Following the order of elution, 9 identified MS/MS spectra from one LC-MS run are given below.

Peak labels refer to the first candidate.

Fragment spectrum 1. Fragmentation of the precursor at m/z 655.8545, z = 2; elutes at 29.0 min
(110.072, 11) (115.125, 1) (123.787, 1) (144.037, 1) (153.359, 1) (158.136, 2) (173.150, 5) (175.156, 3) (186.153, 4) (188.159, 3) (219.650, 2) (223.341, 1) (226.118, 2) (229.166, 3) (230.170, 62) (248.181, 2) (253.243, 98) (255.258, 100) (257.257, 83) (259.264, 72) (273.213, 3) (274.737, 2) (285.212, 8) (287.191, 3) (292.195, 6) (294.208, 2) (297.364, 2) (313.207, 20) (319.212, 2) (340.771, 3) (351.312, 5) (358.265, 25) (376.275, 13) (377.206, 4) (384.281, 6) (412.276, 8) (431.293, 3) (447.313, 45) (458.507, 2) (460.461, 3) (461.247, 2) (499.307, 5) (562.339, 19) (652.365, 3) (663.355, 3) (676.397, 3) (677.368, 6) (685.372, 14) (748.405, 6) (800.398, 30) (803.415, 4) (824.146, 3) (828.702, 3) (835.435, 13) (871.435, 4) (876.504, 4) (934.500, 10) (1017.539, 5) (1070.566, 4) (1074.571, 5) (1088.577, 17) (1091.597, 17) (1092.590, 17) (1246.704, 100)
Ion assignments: 376.275 is y1+ +K(tmt) | 447.313 is y2+ +A | 562.339 is y3+ +D | 677.368 is y4+ +D | 748.405 is y5+ +A | 835.435 is y6+ +S | 934.500 is y7+ +V | 377.206 is b1+ +(tmt)-M(ox) | 358.265 is y1-H2O+ | 412.276 is b2-CH4SO+ | 499.307 is b3-CH4SO+ | 685.372 is b5-CH4SO+ | 800.398 is b6-CH4SO+ | 871.435 is b7-CH4SO+ | 230.170 is tag ion
Possible peptides: {"(tmt)-M(ox)VSADDAK(tmt)": 0.90}
PTMs: a TMT 6/10/11-plex tag on the N-terminus, oxidation on M1 and a TMT 6/10/11-plex tag on K8
Explained intensity: 29%
Protein: EF-hand domain-containing protein (KIW84_074077, A0A9D4VT33)
Residues the ladder does not order: none

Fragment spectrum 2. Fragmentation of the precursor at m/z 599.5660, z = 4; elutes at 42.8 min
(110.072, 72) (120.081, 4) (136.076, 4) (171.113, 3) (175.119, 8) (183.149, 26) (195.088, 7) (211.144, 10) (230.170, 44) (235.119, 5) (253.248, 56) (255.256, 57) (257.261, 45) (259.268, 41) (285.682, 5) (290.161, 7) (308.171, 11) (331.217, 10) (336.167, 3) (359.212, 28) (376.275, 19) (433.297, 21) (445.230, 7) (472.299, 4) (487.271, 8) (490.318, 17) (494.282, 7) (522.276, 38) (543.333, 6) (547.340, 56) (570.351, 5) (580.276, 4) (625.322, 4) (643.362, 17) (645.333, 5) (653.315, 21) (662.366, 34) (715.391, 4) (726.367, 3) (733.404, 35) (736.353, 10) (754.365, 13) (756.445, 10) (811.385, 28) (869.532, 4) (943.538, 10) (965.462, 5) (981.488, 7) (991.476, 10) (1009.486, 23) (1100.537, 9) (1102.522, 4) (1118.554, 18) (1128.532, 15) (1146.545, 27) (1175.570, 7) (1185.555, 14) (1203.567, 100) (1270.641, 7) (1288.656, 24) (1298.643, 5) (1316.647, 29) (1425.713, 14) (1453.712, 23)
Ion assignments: 376.275 is y1+ +K(tmt) | 433.297 is y2+ +G | 490.318 is y3+ +G | 547.340 is y4+ +G | 359.212 is b1+ +(tmt)-E | 522.276 is b2+ +Y | 653.315 is b3+ +M | 754.365 is b4+ +T | 811.385 is b5+ +G | 1009.486 is b7+ +PT | 1146.545 is b8+ +H | 1203.567 is b9+ +G | 1316.647 is b10+ +I | 1453.712 is b11+ +H | 715.391 is y6-NH3+ | 736.353 is b4-H2O+ | 991.476 is b7-H2O+ | 1128.532 is b8-H2O+ | 1185.555 is b9-H2O+ | 1298.643 is b10-H2O+ | 331.217 is a1+ | 494.282 is a2+ | 625.322 is a3+ | 726.367 is a4+ | 981.488 is a7+ | 1118.554 is a8+ | 1175.570 is a9+ | 1288.656 is a10+ | 1425.713 is a11+ | 171.113 is internal GI | 183.149 is internal PL-CO | 195.088 is internal HG | 211.144 is internal PL | 235.119 is internal HP | 308.171 is internal HGI | 336.167 is internal PTH | 445.230 is internal HGIH | 110.072 is imm H | 136.076 is imm Y | 230.170 is tag ion
Possible peptides: {"(tmt)-EYMTGPTHGIHPLANGGGK(tmt)": 0.90}
PTMs: a TMT 6/10/11-plex tag on the N-terminus and a TMT 6/10/11-plex tag on K19
Explained intensity: 67%
Protein: Oil body-associated protein 1A (KIW84_052913, A0A9D4WRN6)
Residues the ladder does not order: P6-T7, P12-N15

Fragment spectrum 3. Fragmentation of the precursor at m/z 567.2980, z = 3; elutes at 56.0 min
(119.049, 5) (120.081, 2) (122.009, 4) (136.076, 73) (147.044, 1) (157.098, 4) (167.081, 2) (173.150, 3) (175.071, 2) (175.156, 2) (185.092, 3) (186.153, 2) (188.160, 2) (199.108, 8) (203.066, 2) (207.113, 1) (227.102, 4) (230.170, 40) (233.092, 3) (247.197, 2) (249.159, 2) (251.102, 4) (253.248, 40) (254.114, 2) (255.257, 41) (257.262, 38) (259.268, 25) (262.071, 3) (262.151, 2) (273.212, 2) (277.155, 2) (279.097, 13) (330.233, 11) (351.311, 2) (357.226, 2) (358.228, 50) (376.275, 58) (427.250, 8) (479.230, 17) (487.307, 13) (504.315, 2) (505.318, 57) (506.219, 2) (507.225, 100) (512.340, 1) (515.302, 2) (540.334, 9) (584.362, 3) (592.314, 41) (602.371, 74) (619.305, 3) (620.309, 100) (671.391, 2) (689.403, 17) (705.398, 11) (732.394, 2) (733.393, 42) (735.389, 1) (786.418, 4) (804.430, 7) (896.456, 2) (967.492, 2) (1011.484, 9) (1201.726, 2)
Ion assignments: 376.275 is y1+ +K[+229.1629] | 505.318 is y2+ +E | 602.371 is y3+ +P | 689.403 is y4+ +S | 804.430 is y5+ +D | 967.492 is y6+ +Y | 358.228 is b1+ +[+229.1629]-Q | 507.225 is b2+ +C[+45.9877] | 620.309 is b3+ +L | 733.393 is b4+ +I | 896.456 is b5+ +Y | 1011.484 is b6+ +D | 487.307 is y2-H2O+ | 584.362 is y3-H2O+ | 671.391 is y4-H2O+ | 786.418 is y5-H2O+ | 330.233 is a1+ | 479.230 is a2+ | 592.314 is a3+ | 705.398 is a4+ | 157.098 is internal SP-CO | 167.081 is internal SP-H2O | 175.071 is internal DS-CO | 185.092 is internal SP | 199.108 is internal PE-CO | 203.066 is internal DS | 227.102 is internal PE | 249.159 is internal IY-CO | 251.102 is internal YD-CO | 277.155 is internal IY | 279.097 is internal YD | 136.076 is imm Y | 230.170 is tag ion
Possible peptides: {"[+229.1629]-QC[+45.9877]LIYDSPEK[+229.1629]": 0.90}
Protein: Oil body-associated protein 1A (KIW84_052913, A0A9D4WRN6)

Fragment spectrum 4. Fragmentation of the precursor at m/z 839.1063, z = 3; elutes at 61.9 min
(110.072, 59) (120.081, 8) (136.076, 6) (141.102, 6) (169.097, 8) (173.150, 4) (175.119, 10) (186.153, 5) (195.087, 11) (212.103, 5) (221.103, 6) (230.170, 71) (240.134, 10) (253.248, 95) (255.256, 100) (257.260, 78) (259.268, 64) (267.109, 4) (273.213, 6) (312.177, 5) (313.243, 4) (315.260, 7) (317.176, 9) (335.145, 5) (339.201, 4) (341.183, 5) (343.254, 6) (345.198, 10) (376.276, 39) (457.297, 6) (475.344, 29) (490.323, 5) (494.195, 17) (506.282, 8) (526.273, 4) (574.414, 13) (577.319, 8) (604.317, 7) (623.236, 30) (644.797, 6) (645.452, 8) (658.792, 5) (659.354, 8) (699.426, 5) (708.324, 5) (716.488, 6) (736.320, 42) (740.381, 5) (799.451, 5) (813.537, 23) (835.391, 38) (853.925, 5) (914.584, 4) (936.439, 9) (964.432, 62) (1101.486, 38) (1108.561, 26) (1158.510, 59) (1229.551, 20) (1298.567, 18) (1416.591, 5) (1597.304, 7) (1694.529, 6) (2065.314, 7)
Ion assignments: 376.276 is y1+ +K[+229.1629] | 475.344 is y2+ +V | 574.414 is y3+ +V | 645.452 is y4+ +A | 716.488 is y5+ +A | 813.537 is y6+ +P | 914.584 is y7+ +T | 494.195 is b2+ +[+229.1629]-C[+45.9877]D | 623.236 is b3+ +E | 736.320 is b4+ +L | 835.391 is b5+ +V | 964.432 is b6+ +E | 1101.486 is b7+ +H | 1158.510 is b8+ +G | 1229.551 is b9+ +A | 658.792 is b10++ +S | 708.324 is b11++ +V | 1298.567 is b10-H2O+ | 936.439 is a6+ | 141.102 is internal PA-CO | 169.097 is internal PA | 195.087 is internal HG | 240.134 is internal PAA | 267.109 is internal EH | 339.201 is internal PAAV | 341.183 is internal TPAA | 110.072 is imm H | 230.170 is tag ion
Possible peptides: {"[+229.1629]-C[+45.9877]DELVEHGASVGETPAAVVK[+229.1629]": 0.90}
Protein: Oxidoreductase glyr1 (KIW84_045388, A0A9D5AX55)

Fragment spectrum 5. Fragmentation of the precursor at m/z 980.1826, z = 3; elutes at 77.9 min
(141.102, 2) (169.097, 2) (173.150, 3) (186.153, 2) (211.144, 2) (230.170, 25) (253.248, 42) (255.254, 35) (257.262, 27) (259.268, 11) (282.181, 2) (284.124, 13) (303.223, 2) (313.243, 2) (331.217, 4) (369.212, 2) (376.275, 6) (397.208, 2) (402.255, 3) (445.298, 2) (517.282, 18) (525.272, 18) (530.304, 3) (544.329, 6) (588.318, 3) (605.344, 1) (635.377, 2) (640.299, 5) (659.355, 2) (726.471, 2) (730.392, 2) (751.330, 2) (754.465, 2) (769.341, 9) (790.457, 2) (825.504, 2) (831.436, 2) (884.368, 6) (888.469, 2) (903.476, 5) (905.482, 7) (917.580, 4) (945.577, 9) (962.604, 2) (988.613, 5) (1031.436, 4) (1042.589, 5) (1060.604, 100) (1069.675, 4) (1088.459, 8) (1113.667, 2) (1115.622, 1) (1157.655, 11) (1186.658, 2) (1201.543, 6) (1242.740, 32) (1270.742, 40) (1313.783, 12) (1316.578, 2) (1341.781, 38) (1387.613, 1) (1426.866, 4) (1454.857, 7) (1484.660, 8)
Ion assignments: 376.275 is y1+ +K[+229.1629] | 525.272 is y2+ +C[+45.9877] | 640.299 is y3+ +D | 769.341 is y4+ +E | 884.368 is y5+ +D | 1031.436 is y6+ +F | 1088.459 is y7+ +G | 1201.543 is y8+ +L | 1316.578 is y9+ +D | 1387.613 is y10+ +A | 1484.660 is y11+ +P | 331.217 is b1+ +[+229.1629]-T | 402.255 is b2+ +A | 517.282 is b3+ +D | 588.318 is b4+ +A | 945.577 is b5+ +K[+229.1629] | 1060.604 is b6+ +D | 1157.655 is b7+ +P | 1270.742 is b8+ +L | 1341.781 is b9+ +A | 1454.857 is b10+ +I | 751.330 is y4-H2O+ | 1042.589 is b6-H2O+ | 303.223 is a1+ | 917.580 is a5+ | 1242.740 is a8+ | 1313.783 is a9+ | 1426.866 is a10+ | 141.102 is internal PA-CO | 169.097 is internal PA | 211.144 is internal PL | 282.181 is internal PLA | 284.124 is internal PAD | 397.208 is internal DPLA | 544.329 is internal DAK[+229.1629] | 659.355 is internal DAK[+229.1629]D | 230.170 is tag ion
Possible peptides: {"[+229.1629]-TADAK[+229.1629]DPLAIPADLGFDEDC[+45.9877]K[+229.1629]": 0.90}
Protein: NADPH-dependent aldehyde reductase 1 (KIW84_030484, A0A9D4XPH4)

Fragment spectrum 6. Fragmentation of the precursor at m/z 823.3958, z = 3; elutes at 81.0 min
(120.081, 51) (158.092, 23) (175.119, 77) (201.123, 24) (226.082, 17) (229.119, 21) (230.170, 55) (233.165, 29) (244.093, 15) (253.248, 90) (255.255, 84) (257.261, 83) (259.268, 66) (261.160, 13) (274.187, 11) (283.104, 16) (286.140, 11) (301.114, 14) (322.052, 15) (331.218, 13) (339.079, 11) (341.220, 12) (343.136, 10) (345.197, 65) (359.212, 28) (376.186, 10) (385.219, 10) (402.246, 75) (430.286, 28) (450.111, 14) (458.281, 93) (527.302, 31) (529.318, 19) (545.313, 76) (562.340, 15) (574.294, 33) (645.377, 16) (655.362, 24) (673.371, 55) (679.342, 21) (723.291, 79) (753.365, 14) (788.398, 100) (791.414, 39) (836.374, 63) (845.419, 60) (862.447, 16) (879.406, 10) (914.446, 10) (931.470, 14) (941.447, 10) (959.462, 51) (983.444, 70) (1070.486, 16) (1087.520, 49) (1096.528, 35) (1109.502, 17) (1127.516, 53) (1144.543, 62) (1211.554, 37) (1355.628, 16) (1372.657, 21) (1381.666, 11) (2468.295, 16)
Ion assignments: 175.119 is y1+ +R | 274.187 is y2+ +V | 402.246 is y3+ +Q | 574.294 is y5+ +GD | 723.291 is y6+ +C[+45.9877] | 836.374 is y7+ +I | 983.444 is y8+ +F | 1096.528 is y9+ +I | 1211.554 is y10+ +D | 1381.666 is y12+ +GL | 345.197 is b1+ +[+229.1629]-D | 458.281 is b2+ +L | 545.313 is b3+ +S | 673.371 is b4+ +Q | 788.398 is b5+ +D | 845.419 is b6+ +G | 959.462 is b7+ +N | 1087.520 is b8+ +Q | 1144.543 is b9+ +G | 1372.657 is b11+ +LD | 158.092 is y1-NH3+ | 385.219 is y3-NH3+ | 527.302 is b3-H2O+ | 655.362 is b4-H2O+ | 941.447 is b7-H2O+ | 1070.486 is b8-NH3+ | 1127.516 is b9-NH3+ | 1355.628 is b11-NH3+ | 430.286 is a2+ | 645.377 is a4+ | 931.470 is a7+ | 201.123 is internal LS | 229.119 is internal LD | 233.165 is internal IF-CO | 244.093 is internal QD | 261.160 is internal IF | 286.140 is internal GLD | 301.114 is internal QDG | 322.052 is internal C[+45.9877]GD | 376.186 is internal DIF | 450.111 is internal C[+45.9877]GDQ | 120.081 is imm F | 230.170 is tag ion
Possible peptides: {"[+229.1629]-DLSQDGNQGLDIFIC[+45.9877]GDQVR": 0.90}
Protein: aspartate-semialdehyde dehydrogenase (KIW84_070154, A0A9D4VFF3)

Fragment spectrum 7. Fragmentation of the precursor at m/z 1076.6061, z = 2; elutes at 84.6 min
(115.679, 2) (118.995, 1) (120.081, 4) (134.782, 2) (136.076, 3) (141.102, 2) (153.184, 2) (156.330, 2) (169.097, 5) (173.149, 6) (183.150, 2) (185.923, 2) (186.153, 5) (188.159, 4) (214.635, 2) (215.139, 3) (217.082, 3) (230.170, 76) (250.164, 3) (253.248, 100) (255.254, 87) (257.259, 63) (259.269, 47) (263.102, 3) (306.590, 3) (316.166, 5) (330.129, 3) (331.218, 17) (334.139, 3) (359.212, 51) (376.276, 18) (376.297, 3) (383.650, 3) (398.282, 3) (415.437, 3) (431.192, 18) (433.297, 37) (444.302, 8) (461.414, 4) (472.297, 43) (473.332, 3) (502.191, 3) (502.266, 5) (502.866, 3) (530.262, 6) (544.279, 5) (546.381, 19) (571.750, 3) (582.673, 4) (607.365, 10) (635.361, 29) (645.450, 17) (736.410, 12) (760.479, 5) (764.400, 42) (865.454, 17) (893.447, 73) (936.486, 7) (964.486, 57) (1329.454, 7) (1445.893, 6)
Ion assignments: 376.276 is y1+ +K(tmt) | 433.297 is y2+ +G | 546.381 is y3+ +L | 645.450 is y4+ +V | 760.479 is y5+ +D | 359.212 is b1+ +(tmt)-E | 472.297 is b2+ +L | 635.361 is b3+ +Y | 764.400 is b4+ +E | 893.447 is b5+ +E | 964.486 is b6+ +A | 331.218 is a1+ | 444.302 is a2+ | 607.365 is a3+ | 736.410 is a4+ | 865.454 is a5+ | 936.486 is a6+ | 141.102 is internal PA-CO | 169.097 is internal PA | 263.102 is internal FD | 316.166 is internal PAF | 330.129 is internal EEA | 334.139 is internal AFD | 431.192 is internal PAFD | 530.262 is internal PAFDV | 120.081 is imm F | 136.076 is imm Y | 230.170 is tag ion
Possible peptides: {"(tmt)-ELYEEALPAFDVLGK(tmt)": 0.99}
PTMs: a TMT 6/10/11-plex tag on the N-terminus and a TMT 6/10/11-plex tag on K15
Explained intensity: 60%
Protein: Oxidoreductase glyr1 (KIW84_045388, A0A9D5AX55)
Residues the ladder does not order: L7-F10

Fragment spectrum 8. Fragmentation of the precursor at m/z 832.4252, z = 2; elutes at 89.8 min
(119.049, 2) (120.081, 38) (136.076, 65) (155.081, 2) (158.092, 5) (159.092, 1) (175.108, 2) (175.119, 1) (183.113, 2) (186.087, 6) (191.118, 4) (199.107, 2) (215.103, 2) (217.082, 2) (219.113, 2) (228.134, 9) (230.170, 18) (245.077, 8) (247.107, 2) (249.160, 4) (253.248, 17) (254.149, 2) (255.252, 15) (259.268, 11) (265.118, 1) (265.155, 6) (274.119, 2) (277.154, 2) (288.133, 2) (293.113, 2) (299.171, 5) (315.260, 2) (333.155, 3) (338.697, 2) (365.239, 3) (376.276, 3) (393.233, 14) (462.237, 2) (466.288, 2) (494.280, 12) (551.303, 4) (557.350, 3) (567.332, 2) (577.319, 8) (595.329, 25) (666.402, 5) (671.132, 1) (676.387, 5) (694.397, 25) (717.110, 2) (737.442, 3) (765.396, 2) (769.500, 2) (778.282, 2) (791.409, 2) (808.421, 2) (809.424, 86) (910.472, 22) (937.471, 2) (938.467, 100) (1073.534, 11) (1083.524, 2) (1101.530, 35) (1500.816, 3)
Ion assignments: 265.155 is y2+ +FV | 393.233 is b1+ +(tmt)-Y | 494.280 is b2+ +T | 595.329 is b3+ +T | 694.397 is b4+ +V | 809.424 is b5+ +D | 938.467 is b6+ +E | 1101.530 is b7+ +Y | 577.319 is b3-H2O+ | 676.387 is b4-H2O+ | 791.409 is b5-H2O+ | 1083.524 is b7-H2O+ | 365.239 is a1+ | 466.288 is a2+ | 567.332 is a3+ | 666.402 is a4+ | 910.472 is a6+ | 1073.534 is a7+ | 158.092 is internal NA-CO | 186.087 is internal NA | 191.118 is internal AF-CO | 215.103 is internal VD | 217.082 is internal DE-CO | 219.113 is internal AF | 228.134 is internal LN | 245.077 is internal DE | 249.160 is internal YL-CO | 265.118 is internal EY-CO | 277.154 is internal YL | 293.113 is internal EY | 299.171 is internal LNA | 333.155 is internal NAF | 462.237 is internal YLNA | 120.081 is imm F | 136.076 is imm Y | 230.170 is tag ion
Possible peptides: {"(tmt)-YTTVDEYLNAFV": 0.99}
PTMs: a TMT 6/10/11-plex tag on the N-terminus
Explained intensity: 85%
Protein: Phenylcoumaran benzylic ether reductase Betv6 (KIW84_024590, A0A9D5BCX8)
Residues the ladder does not order: L8-A10, F11-V12

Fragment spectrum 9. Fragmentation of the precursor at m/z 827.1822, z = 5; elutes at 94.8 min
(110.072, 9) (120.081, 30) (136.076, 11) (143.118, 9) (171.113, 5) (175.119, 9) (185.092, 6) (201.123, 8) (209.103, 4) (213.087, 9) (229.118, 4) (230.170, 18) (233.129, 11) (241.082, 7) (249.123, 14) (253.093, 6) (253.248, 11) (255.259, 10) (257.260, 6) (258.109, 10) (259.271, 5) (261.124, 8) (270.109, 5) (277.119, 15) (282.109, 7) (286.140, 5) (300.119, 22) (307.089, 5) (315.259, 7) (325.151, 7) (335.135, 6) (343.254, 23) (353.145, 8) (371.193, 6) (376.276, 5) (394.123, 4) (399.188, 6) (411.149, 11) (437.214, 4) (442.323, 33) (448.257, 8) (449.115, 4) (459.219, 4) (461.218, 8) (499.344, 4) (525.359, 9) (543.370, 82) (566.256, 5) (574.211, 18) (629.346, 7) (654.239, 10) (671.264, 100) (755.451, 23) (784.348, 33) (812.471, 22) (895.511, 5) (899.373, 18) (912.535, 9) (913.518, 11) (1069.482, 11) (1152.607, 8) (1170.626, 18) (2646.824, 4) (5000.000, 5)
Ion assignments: 175.119 is y1+ +R | 411.149 is y3+ +SC[+45.9877] | 574.211 is y4+ +Y | 671.264 is y5+ +P | 784.348 is y6+ +L | 899.373 is y7+ +D | 1069.482 is y9+ +GI | 343.254 is b1+ +[+229.1629]-L | 442.323 is b2+ +V | 543.370 is b3+ +T | 755.451 is b5+ +PD | 812.471 is b6+ +G | 913.518 is b7+ +T | 1170.626 is b9+ +QE | 307.089 is y2-NH3+ | 394.123 is y3-NH3+ | 654.239 is y5-NH3+ | 525.359 is b3-H2O+ | 895.511 is b7-H2O+ | 1152.607 is b9-H2O+ | 315.259 is a1+ | 143.118 is internal GI-CO | 171.113 is internal GI | 185.092 is internal PS | 201.123 is internal VT | 209.103 is internal HA | 213.087 is internal PD | 229.118 is internal LD | 233.129 is internal PY-CO | 249.123 is internal EF-CO | 253.093 is internal DH | 258.109 is internal QE | 261.124 is internal PY | 270.109 is internal PDG | 277.119 is internal EF | 282.109 is internal PSD-H2O | 286.140 is internal EVG | 300.119 is internal PSD | 399.188 is internal PSDV | 437.214 is internal LDHA | 449.115 is internal C[+45.9877]PSD | 110.072 is imm H | 120.081 is imm F | 136.076 is imm Y | 230.170 is tag ion
Possible peptides: {"[+229.1629]-LVTPDGTQEFEC[+45.9877]PSDVYILDHAEEVGIDLPYSC[+45.9877]R": 0.90}

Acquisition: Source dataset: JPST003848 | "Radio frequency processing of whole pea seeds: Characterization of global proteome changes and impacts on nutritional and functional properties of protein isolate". The origin of the sample is Lathyrus oleraceus subsp. oleraceus. Yellow pea seeds were treated with radio frequency processing and the protein isolate was analysed by TMT-labelled global proteomics. Runs are fractions of two TMT plexes; the mixed conditions are labelled within each run. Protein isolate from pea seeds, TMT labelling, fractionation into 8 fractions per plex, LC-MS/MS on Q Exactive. Sample details: material: seed protein isolate. Digested with trypsin. Source instrument: Q Exactive.